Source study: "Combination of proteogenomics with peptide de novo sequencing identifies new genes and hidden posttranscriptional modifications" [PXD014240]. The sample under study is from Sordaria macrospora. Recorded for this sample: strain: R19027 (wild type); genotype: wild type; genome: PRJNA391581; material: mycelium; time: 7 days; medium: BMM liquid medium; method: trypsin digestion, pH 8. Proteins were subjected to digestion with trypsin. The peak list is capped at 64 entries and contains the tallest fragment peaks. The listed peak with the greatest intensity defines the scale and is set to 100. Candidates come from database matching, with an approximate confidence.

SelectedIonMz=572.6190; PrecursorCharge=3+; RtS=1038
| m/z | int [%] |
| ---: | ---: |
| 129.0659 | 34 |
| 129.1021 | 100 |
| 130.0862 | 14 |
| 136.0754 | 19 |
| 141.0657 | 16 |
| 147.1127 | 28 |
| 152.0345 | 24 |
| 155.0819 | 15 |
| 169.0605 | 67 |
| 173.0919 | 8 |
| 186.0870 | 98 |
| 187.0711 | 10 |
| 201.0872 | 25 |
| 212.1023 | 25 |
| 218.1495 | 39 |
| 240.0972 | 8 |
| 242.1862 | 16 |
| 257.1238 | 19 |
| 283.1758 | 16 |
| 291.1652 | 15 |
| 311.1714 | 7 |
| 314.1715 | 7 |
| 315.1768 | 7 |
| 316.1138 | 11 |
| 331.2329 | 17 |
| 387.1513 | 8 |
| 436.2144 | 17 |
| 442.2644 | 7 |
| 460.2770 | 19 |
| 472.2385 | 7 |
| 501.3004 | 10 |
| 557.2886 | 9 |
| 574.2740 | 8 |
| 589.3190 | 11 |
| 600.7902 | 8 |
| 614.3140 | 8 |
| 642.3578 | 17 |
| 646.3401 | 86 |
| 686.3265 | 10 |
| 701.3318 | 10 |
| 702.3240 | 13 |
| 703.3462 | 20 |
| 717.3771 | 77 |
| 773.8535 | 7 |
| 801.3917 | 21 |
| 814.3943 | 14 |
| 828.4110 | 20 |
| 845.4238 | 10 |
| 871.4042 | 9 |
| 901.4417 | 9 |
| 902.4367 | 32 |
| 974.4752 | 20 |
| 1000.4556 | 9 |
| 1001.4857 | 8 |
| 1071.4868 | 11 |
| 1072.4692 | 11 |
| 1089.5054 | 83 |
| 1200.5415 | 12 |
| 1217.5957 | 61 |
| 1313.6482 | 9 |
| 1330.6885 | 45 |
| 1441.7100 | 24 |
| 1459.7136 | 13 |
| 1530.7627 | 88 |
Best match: GQAELKDEQAGEEIAK
Confidence: firm
Modifications: none
Chemical formula: C71H118N20O29
Calculated mass: 1714.8374 Da
Mass error: -1.3 ppm
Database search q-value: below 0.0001
From protein: Hyaluronan/mRNA-binding protein domain-containing protein (SMACR_05296, A0A8S8ZNC7)
Position in protein: 136-151
Organism: Sordaria macrospora
Peptide ends: one end was not made by the enzyme
Stretches of unproven order: G1-Q2
Peak assignments:
129.1021,y1-18
186.0870,b2
1530.7627,y14
646.3401,y6
1089.5054,y10
717.3771,y7
169.0605,b2-17
1217.5957,y11
1330.6885,y12
218.1495,y2
129.0659,AG internal
147.1127,y1
201.0872,AE internal
1441.7100,y13-18
974.4752,y9
828.4110,y8-17
460.2770,y4
257.1238,b3
436.2144,b8(2+)
331.2329,y3
242.1862,LK internal
130.0862,y1-17
1459.7136,y13
1072.4692,y10-17
316.1138,GEE internal
589.3190,y5
1071.4868,y10-18
187.0711,GE internal
1313.6482,y12-17
871.4042,b8
387.1513,AGEE internal
240.0972,b3-17
600.7902,y11-17(2+)
173.0919,AE-28 internal
314.1715,b6(2+)
442.2644,y4-18